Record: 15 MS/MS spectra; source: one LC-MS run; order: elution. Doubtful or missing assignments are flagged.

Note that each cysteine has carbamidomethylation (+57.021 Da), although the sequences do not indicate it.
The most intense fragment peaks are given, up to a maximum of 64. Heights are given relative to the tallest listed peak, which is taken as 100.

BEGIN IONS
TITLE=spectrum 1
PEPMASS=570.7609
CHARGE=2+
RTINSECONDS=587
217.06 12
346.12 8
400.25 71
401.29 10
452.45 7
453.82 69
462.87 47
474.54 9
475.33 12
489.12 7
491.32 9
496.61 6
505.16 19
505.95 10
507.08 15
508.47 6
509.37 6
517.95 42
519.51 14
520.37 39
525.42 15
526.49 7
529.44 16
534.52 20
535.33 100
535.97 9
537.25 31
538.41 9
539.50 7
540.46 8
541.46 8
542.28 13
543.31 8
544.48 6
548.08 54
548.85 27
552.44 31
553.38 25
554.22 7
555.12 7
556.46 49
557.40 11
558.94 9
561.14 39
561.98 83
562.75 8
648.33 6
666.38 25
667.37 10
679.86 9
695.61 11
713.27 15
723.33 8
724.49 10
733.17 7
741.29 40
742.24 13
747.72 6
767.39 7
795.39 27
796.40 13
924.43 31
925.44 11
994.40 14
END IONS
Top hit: TDEQ[+0.9840]EHPGVK, probability 99%
Mods: deamidation on Q4
Formula: C47H73N13O20
Monoisotopic mass: 1139.5095 Da
Backbone bonds with an ion: 7 of 9
Taxon: Bacillus subtilis
Explained peaks: 217.06 (b2), 346.12 (b3), 400.25 (y4), 401.29 (y4+i), 462.87 (y8(2+)), 520.37 (y9(2+)), 537.25 (y5), 538.41 (y5+i), 561.98 (p-H2O(2+)), 648.33 (y6-H2O), 666.38 (y6), 667.37 (y6+i), 713.27 (a6), 723.33 (b6-H2O), 741.29 (b6), 742.24 (b6+i), 795.39 (y7), 796.40 (y7+i), 924.43 (y8), 925.44 (y8+i), 994.40 (b9)

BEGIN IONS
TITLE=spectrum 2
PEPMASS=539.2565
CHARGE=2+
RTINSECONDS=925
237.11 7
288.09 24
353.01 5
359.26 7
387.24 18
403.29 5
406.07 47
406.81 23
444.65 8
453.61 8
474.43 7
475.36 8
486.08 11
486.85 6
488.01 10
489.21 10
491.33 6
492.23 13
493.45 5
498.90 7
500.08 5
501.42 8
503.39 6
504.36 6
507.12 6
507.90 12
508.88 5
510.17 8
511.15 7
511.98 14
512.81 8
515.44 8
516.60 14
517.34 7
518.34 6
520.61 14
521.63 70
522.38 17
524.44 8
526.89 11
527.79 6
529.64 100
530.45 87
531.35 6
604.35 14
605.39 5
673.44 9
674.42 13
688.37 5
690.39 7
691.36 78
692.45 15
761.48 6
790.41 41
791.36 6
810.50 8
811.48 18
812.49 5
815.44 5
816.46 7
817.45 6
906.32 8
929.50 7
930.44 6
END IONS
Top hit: TGEVSDDNLK, probability 70%
Explained peaks: 288.09 (b3), 359.26 (a4), 387.24 (b4), 604.35 (y5), 605.39 (y5+i), 673.44 (y6-H2O), 674.42 (y6-NH3), 691.36 (y6), 692.45 (y6+i), 790.41 (y7), 791.36 (y7+i)

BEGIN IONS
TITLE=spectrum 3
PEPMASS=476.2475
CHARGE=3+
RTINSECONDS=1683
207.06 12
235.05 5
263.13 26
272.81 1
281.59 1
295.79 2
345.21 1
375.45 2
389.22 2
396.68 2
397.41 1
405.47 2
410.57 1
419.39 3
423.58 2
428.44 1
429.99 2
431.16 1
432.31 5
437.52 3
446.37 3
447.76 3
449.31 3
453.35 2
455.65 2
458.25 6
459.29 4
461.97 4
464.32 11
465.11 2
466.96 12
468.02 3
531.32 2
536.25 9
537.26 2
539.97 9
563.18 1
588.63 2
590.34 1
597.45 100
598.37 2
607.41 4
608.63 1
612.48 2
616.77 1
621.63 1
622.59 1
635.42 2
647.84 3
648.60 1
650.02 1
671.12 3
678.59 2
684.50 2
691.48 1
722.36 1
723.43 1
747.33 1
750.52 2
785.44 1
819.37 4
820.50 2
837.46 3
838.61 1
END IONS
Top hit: ANRFTSDVFLEK, probability 80%
Explained peaks: 295.79 (b5(2+)), 396.68 (b7(2+)), 419.39 (y7(2+)), 446.37 (b8(2+)), 536.25 (y4), 537.26 (y4+i), 635.42 (y5), 750.52 (y6), 837.46 (y7), 838.61 (y7+i)

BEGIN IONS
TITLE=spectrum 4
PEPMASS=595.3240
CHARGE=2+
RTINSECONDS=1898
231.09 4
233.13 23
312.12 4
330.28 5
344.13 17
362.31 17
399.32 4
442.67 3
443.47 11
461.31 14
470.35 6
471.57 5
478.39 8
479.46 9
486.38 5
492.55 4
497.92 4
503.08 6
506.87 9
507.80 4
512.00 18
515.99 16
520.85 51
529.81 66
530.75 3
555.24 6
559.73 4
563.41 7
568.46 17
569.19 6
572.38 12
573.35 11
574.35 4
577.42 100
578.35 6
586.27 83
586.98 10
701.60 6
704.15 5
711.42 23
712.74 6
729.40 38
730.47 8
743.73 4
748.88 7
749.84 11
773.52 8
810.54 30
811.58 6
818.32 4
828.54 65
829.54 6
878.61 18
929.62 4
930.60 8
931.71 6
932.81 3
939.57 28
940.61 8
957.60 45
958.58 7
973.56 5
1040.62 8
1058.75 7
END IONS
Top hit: ESTVRGVVETL, probability 99%
Mods: none
Formula: C50H88N14O19
Monoisotopic mass: 1188.6350 Da
Backbone bonds with an ion: 7 of 10
Taxon: Bacillus subtilis
Specificity: one end was not made by the enzyme
Explained peaks: 233.13 (y2), 362.31 (y3), 399.32 (b4-H2O), 461.31 (y4), 478.39 (y9-H2O(2+)), 479.46 (b9(2+)), 529.81 (b10(2+)), 555.24 (b5-H2O), 573.35 (b5), 574.35 (b5+i), 586.27 (p-H2O(2+)), 711.42 (b7-H2O), 729.40 (b7), 730.47 (b7+i), 773.52 (y7), 810.54 (b8-H2O), 828.54 (b8), 829.54 (b8+i), 939.57 (b9-H2O), 940.61 (b9-H2O+i), 957.60 (b9), 958.58 (b9+i), 973.56 (y9), 1040.62 (b10-H2O)

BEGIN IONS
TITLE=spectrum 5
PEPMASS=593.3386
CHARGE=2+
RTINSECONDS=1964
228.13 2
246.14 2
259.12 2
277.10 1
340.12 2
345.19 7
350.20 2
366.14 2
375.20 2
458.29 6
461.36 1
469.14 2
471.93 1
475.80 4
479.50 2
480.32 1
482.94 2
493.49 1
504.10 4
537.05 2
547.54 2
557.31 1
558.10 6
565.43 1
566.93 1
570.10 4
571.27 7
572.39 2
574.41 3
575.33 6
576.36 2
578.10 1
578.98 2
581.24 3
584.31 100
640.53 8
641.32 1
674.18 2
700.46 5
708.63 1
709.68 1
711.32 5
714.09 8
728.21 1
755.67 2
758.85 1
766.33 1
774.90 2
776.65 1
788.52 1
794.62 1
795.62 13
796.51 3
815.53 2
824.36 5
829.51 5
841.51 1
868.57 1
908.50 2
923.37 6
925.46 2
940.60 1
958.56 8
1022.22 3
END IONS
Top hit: QVEEELIVVK, probability 99%
Mods: none
Formula: C53H92N12O18
Monoisotopic mass: 1184.6653 Da
Backbone bonds with an ion: 6 of 9
Taxon: Bacillus subtilis
Specificity: one end was not made by the enzyme
Explained peaks: 246.14 (y2), 345.19 (y3), 571.27 (y5), 572.39 (y5+i), 584.31 (p-H2O(2+)), 700.46 (y6), 711.32 (b6-NH3), 824.36 (b7-NH3), 829.51 (y7), 923.37 (b8-NH3), 958.56 (y8)

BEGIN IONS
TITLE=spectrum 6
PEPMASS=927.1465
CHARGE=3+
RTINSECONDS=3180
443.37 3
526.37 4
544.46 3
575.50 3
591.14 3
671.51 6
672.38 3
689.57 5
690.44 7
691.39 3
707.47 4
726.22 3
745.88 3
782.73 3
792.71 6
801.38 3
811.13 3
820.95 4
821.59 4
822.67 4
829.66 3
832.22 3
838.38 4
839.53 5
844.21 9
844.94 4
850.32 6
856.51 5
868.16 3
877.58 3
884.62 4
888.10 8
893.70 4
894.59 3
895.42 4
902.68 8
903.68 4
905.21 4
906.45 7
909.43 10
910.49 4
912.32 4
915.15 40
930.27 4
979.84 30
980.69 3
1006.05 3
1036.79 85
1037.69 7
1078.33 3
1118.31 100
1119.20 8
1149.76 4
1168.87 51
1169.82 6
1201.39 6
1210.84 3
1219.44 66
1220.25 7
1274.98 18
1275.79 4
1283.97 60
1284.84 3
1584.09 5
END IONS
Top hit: VLETTYN[+0.9840]VPVVLWDERLTTMAAEK, probability 20% or VLETTYNVPVVLWDERLTTMAAEK selected as M+1, probability 5%
Explained peaks (top candidate): 443.37 (b4), 526.37 (b5-H2O), 544.46 (b5), 707.47 (b6), 832.22 (y14(2+)), 888.10 (y23-H2O(3+)), 930.27 (y16(2+)), 979.84 (y17(2+)), 1036.79 (y18(2+)), 1118.31 (y19(2+)), 1149.76 (y10), 1168.87 (y20(2+)), 1219.44 (y21(2+)), 1274.98 (y22-H2O(2+)), 1283.97 (y22(2+))

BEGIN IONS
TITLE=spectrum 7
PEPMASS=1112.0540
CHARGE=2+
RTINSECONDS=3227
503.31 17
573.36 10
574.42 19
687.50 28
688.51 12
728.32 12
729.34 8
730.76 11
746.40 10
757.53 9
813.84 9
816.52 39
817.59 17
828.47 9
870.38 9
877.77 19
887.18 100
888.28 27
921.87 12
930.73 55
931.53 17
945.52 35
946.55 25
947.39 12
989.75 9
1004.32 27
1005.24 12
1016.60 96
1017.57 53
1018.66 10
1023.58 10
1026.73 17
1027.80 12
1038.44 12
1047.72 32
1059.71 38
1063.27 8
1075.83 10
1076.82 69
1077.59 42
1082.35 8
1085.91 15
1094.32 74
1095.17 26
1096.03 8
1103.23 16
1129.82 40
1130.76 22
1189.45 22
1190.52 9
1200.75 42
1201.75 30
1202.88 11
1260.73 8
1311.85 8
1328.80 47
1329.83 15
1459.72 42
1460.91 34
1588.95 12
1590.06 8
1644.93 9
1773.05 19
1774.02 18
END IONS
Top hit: ESFSPSEMQAIAQ[+0.9840]ELASLRK, probability 98%
Mods: deamidation on Q13
Formula: C95H155N25O34S
Monoisotopic mass: 2222.0889 Da
Backbone bonds with an ion: 15 of 19
Taxon: Bacillus subtilis
Explained peaks: 503.31 (y4), 574.42 (y5), 687.50 (y6), 688.51 (y6+i), 746.40 (b7-H2O), 816.52 (y7), 817.59 (y7+i), 887.18 (y16(2+)), 930.73 (y17(2+)), 945.52 (y8), 946.55 (y8+i), 1004.32 (y18(2+)), 1016.60 (y9), 1017.57 (y9+i), 1023.58 (b9), 1047.72 (y19(2+)), 1103.23 (p-H2O(2+)), 1129.82 (y10), 1130.76 (y10+i), 1189.45 (b11-H2O), 1200.75 (y11), 1201.75 (y11+i), 1311.85 (y12-NH3), 1328.80 (y12), 1329.83 (y12+i), 1459.72 (y13), 1460.91 (y13+i), 1588.95 (y14), 1590.06 (y14+i), 1773.05 (y16), 1774.02 (y16+i)

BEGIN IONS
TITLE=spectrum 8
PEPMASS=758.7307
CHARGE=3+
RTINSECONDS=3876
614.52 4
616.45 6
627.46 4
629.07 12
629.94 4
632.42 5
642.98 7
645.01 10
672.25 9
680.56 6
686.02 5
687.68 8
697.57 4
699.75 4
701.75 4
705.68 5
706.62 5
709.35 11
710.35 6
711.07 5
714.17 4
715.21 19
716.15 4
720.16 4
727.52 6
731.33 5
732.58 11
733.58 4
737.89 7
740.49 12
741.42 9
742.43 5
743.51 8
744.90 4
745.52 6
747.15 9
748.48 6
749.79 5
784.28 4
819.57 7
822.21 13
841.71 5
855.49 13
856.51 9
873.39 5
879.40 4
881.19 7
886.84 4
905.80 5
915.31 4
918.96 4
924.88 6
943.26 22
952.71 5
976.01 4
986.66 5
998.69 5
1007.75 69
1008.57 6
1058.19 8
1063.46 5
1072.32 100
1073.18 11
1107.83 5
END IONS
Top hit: ELRDQ[+0.9840]LVPFMEGLLNKEEI, probability 90%
Mods: deamidation on Q5
Formula: C101H164N24O33S
Monoisotopic mass: 2273.1613 Da
Backbone bonds with an ion: 6 of 18
Explained peaks: 629.07 (b16(3+)), 632.42 (y5), 715.21 (b18(3+)), 745.52 (y6), 822.21 (b14(2+)), 855.49 (b7), 856.51 (b7+i), 943.26 (b16(2+)), 1007.75 (b17(2+)), 1072.32 (b18(2+))

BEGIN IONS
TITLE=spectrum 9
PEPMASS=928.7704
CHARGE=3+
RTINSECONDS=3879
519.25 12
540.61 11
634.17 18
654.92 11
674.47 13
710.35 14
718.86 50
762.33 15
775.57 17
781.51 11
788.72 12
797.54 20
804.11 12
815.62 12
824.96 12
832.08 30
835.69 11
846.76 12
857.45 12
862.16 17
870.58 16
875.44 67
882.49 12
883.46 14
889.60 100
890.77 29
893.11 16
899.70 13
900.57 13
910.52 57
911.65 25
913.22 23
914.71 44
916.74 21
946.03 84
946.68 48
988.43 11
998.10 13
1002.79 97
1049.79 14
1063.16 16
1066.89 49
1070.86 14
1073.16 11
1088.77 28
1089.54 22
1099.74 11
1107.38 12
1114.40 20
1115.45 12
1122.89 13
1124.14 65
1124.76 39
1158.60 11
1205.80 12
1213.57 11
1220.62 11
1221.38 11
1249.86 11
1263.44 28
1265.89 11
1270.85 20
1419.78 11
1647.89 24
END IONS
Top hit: EEDYDQIIDLIQEVRSYGEEDPK selected as M+1, probability 99%
Mods: none
Formula: C120H183N29O47
Monoisotopic mass: 2782.2821 Da
Backbone bonds with an ion: 12 of 22
Taxon: Bacillus subtilis
Explained peaks: 519.25 (b4-H2O), 634.17 (b5-H2O), 654.92 (y11(2+)), 674.47 (b11(2+) or y6), 718.86 (y12(2+)), 762.33 (b6-H2O), 775.57 (y13(2+)), 832.08 (y14(2+)), 875.44 (b7-H2O), 889.60 (y15(2+)), 946.03 (y16(2+)), 988.43 (b8-H2O), 1002.79 (y17(2+)), 1066.89 (y18(2+)), 1124.14 (y19(2+)), 1205.80 (y20(2+)), 1263.44 (y21(2+)), 1270.85 (b21(2+))

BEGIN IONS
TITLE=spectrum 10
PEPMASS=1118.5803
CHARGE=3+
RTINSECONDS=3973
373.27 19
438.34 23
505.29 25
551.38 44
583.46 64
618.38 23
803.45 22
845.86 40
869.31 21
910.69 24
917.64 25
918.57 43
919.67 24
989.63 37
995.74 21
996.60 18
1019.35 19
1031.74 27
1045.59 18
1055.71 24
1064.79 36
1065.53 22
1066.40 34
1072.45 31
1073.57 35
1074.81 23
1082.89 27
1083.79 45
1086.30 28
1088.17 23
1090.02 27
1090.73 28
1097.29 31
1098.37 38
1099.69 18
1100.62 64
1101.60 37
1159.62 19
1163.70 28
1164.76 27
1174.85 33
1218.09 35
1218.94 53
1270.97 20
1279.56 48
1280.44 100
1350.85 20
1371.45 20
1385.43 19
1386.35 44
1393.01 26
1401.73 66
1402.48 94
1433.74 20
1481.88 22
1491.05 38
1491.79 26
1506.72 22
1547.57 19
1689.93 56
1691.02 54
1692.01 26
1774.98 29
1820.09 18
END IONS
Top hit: AGIPVIPGSDGPAETLEAVEQFGQAN[+0.9840]GYPIIIK selected as M+1, probability 85% or AGIPVIPGSDGPAETLEAVEQ[+0.9840]FGQAN[+0.9840]GYPIIIK, probability 5%
Deamidation and a 13C precursor both add about 1 Da.
Mods: deamidation on N26
Formula: C152H238N36O49
Monoisotopic mass: 3351.7238 Da
Backbone bonds with an ion: 9 of 32
Taxon: Bacillus subtilis
Explained peaks (top candidate): 373.27 (y3), 438.34 (b5), 551.38 (b6), 583.46 (y5), 803.45 (y7), 918.57 (y8), 919.67 (y8+i), 989.63 (y9), 1090.02 (b22(2+)), 1099.69 (y10-H2O), 1100.62 (y10-NH3), 1101.60 (y10-NH3+i), 1174.85 (y11), 1218.09 (b25(2+)), 1401.73 (y27(2+)), 1481.88 (b30-H2O(2+)), 1491.05 (b30(2+)), 1547.57 (b31(2+) or y30-H2O(2+)), 1774.98 (b19)

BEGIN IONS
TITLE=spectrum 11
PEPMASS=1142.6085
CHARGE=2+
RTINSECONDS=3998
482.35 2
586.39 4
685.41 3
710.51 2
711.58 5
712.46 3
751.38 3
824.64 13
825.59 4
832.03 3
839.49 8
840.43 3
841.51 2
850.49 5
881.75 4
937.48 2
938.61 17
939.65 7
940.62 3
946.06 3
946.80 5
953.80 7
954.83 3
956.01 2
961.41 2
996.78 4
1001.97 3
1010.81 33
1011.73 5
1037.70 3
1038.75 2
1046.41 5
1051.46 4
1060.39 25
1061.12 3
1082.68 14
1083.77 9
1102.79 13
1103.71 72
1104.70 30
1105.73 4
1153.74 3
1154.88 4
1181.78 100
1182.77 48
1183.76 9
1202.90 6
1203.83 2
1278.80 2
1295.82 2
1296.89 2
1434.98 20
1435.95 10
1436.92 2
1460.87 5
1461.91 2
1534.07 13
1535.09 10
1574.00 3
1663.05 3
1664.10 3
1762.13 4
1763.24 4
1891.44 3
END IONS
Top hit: AGIERALLEEVPGVVEVEQ[+0.9840]VF, probability 98%
Mods: deamidation on Q19
Formula: C103H166N24O34
Monoisotopic mass: 2283.1998 Da
Backbone bonds with an ion: 12 of 20
Explained peaks: 711.58 (b7), 712.46 (b7+i), 751.38 (y6), 824.64 (b8), 825.59 (b8+i), 850.49 (y7), 953.80 (b9), 954.83 (b9+i), 1010.81 (b19(2+)), 1060.39 (b20(2+)), 1082.68 (b10), 1083.77 (b10+i), 1103.71 (y10), 1104.70 (y10+i), 1181.78 (b11), 1182.77 (b11+i), 1202.90 (y11), 1203.83 (y11+i), 1278.80 (b12), 1434.98 (b14), 1435.95 (b14+i), 1460.87 (y13), 1461.91 (y13+i), 1534.07 (b15), 1535.09 (b15+i), 1574.00 (y14), 1663.05 (b16), 1664.10 (b16+i), 1762.13 (b17), 1763.24 (b17+i)

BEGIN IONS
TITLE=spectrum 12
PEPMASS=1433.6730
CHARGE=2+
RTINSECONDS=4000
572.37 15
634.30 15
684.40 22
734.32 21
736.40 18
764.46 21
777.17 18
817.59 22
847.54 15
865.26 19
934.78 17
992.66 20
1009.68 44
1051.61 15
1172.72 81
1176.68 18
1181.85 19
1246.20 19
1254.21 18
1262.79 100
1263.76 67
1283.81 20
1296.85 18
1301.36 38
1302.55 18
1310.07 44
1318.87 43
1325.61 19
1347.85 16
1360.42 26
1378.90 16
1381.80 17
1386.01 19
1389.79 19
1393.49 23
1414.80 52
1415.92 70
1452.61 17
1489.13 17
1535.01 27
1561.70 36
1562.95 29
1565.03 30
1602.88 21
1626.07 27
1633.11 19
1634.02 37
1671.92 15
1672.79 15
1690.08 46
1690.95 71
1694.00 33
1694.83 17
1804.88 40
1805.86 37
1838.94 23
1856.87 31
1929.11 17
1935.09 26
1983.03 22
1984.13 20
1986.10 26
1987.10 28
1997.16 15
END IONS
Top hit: FNIEFITPVDGAFLEYEQQSENFK selected as M+1, probability 90%
Mods: none
Formula: C133H189N29O42
Monoisotopic mass: 2864.3545 Da
Backbone bonds with an ion: 12 of 23
Taxon: Bacillus subtilis
Explained peaks: 634.30 (b5-NH3), 736.40 (a6), 764.46 (b6), 847.54 (b7-H2O), 934.78 (a8), 1009.68 (y8), 1051.61 (y18(2+)), 1172.72 (y9), 1176.68 (b10), 1181.85 (y20(2+)), 1246.20 (y21(2+)), 1414.80 (y11), 1561.70 (y12), 1565.03 (b14), 1633.11 (y13), 1671.92 (y14-H2O), 1672.79 (y14-H2O+i), 1690.08 (y14), 1694.00 (b15), 1694.83 (b15+i), 1804.88 (y15), 1805.86 (y15+i), 1838.94 (b16-H2O), 1856.87 (b16), 1983.03 (y17-H2O), 1984.13 (y17-H2O+i), 1986.10 (b17), 1987.10 (b17+i)

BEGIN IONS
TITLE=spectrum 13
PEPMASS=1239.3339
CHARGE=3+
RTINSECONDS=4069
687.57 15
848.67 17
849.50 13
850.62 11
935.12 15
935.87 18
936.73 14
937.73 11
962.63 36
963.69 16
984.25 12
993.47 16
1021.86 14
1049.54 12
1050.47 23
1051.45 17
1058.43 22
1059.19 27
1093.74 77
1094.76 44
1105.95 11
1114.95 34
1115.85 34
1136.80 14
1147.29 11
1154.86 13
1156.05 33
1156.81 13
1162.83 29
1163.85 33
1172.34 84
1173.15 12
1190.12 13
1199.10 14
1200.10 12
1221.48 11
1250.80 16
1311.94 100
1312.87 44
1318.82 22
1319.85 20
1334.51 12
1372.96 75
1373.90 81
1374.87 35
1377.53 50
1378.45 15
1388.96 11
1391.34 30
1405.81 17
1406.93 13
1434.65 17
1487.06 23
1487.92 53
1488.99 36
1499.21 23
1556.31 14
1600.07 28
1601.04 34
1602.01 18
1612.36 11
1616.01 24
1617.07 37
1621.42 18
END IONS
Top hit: LEELGVHAIMPGASPIGSGQGILN[+0.9840]PLNLSFIIEQAK selected as M+1, probability 40% or LEELGVHAIMPGASPIGSGQ[+0.9840]GILNPLN[+0.9840]LSFIIEQAK, probability 15% or LEELGVHAIMPGASPIGSGQ[+0.9840]GILNPLNLSFIIEQAK selected as M+1, probability 15% or LEELGVHAIMPGASPIGSGQ[+0.9840]GILN[+0.9840]PLNLSFIIEQAK, probability 10%
Explained peaks (top candidate): 848.67 (y7), 962.63 (b9), 963.69 (b9+i), 1058.43 (b22(2+)), 1093.74 (b10), 1094.76 (b10+i), 1105.95 (b23-H2O(2+)), 1114.95 (b23(2+)), 1156.05 (y22(2+)), 1162.83 (y10), 1172.34 (b24(2+)), 1311.94 (y26(2+)), 1318.82 (b13), 1319.85 (b13+i), 1334.51 (b27(2+)), 1372.96 (y12), 1373.90 (y12+i), 1377.53 (y27(2+)), 1405.81 (b14), 1406.93 (b14+i), 1434.65 (b29(2+)), 1487.92 (y13), 1488.99 (y13+i), 1601.04 (y14), 1602.01 (y14+i), 1616.01 (b16 or y32(2+))

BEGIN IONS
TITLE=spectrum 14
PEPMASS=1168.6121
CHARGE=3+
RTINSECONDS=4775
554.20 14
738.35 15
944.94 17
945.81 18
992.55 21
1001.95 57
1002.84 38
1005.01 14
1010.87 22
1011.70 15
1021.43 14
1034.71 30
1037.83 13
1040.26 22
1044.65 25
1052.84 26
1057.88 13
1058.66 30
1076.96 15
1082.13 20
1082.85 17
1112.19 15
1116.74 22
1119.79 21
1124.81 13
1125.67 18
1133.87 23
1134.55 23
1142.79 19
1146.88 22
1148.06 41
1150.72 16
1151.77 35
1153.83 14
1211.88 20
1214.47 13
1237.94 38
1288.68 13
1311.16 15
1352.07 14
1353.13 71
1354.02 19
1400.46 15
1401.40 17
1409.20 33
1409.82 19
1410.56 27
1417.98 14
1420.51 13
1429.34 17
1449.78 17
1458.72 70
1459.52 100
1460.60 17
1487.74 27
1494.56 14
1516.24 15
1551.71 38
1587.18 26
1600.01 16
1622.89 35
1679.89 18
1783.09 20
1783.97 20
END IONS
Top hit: ELIDSLSLSYNRAR[+0.9840]QAAITQEITEIVGGAAALE, probability 30% or ELIDSLSLSYNR[+0.9840]ARQAAITQEITEIVGGAAALE, probability 25% or ELIDSLSLSYN[+0.9840]RARQAAITQEITEIVGGAAALE, probability 15%
The peaks do not settle the modification site.
Explained peaks (top candidate): 945.81 (b17(2+)), 1001.95 (b18(2+)), 1021.43 (y20(2+)), 1034.71 (b29(3+)), 1052.84 (b19(2+)), 1058.66 (b30(3+)), 1082.13 (b31(3+) or y31-H2O(3+)), 1116.74 (b20(2+)), 1119.79 (b32(3+) or y32-H2O(3+)), 1125.67 (y12-H2O or y32(3+)), 1237.94 (b22(2+)), 1353.13 (b24(2+)), 1400.46 (b25-H2O(2+) or y14), 1409.20 (b25(2+)), 1449.78 (b26-H2O(2+)), 1458.72 (b26(2+)), 1487.74 (b27(2+)), 1516.24 (b28(2+)), 1551.71 (b29(2+)), 1587.18 (b30(2+))

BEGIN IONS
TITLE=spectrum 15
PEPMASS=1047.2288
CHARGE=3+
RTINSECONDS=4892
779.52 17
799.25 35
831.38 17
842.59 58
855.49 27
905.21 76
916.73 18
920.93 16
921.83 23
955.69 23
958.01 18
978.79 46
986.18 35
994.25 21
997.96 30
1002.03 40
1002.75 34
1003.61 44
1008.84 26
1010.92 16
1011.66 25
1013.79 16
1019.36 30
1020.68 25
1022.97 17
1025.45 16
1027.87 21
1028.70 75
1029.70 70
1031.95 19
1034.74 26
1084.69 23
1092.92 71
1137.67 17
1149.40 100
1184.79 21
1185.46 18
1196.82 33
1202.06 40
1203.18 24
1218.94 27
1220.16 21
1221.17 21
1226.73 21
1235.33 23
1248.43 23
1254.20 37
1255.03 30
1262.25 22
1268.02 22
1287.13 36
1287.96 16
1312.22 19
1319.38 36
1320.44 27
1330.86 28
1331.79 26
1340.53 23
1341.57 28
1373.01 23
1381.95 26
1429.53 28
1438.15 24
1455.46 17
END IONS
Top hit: ARIGITHFAQSELGDIVFVELPEVGAEIK selected as M+1, probability 20% or ARIGITHFAQ[+0.9840]SELGDIVFVELPEVGAEIK, probability 10%
Deamidation and a 13C precursor both add about 1 Da.
Explained peaks (top candidate): 799.25 (b15(2+)), 842.59 (y8), 855.49 (b16(2+)), 905.21 (b17(2+)), 955.69 (y9), 978.79 (b18(2+)), 1022.97 (y19(2+)), 1084.69 (y10), 1092.92 (b20(2+)), 1149.40 (b21(2+)), 1262.25 (b23(2+)), 1330.86 (y12), 1331.79 (y12+i), 1340.53 (b25(2+))

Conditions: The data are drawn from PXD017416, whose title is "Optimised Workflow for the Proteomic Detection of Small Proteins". Source species: Bacillus subtilis subsp. subtilis str. 168. Conditions of this sample: strain: 168 trp+; material: cells (intracellular proteins); extract: Lys-C digest; method: LTQ Orbitrap Elite, CID. Peptides were fragmented with CID. Fragments were measured at unit resolution, so match them within 0.5 m/z.